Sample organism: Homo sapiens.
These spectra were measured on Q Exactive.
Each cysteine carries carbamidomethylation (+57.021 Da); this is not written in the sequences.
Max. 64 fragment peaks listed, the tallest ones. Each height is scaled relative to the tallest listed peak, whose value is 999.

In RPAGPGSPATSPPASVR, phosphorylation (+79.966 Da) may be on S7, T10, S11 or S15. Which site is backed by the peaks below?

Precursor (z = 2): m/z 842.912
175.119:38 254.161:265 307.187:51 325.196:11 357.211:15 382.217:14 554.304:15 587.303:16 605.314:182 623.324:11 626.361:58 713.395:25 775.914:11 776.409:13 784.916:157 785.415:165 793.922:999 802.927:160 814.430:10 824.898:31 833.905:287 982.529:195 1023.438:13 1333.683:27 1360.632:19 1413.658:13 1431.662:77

RPAGPGS[Phospho]PATSPPASVR, with S7 as the site. When tested against y8 at 814.430 and y10 at 982.529, the placement at S7 holds and the placement at T10 does not. y7 at 713.395, y8 at 814.430 and y10 at 982.529: consistent with S7, not with S11. The evidence from y6 at 626.361, y7 at 713.395 and y10 at 982.529 fits S7 and not S15.

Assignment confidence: 98%
Peak labels: y1 175.12, y6 626.36, y7 713.40, y8 814.43, y10 982.53, y14 1360.63, y15 1431.66, b2 254.16, b3 325.20, b4 382.22, y15-H3PO4 1333.68, y15-H2O 1413.66, b3-H2O 307.19, b7-H3PO4 605.31, precursor-H3PO4++ 793.92, precursor-H2O++ 833.91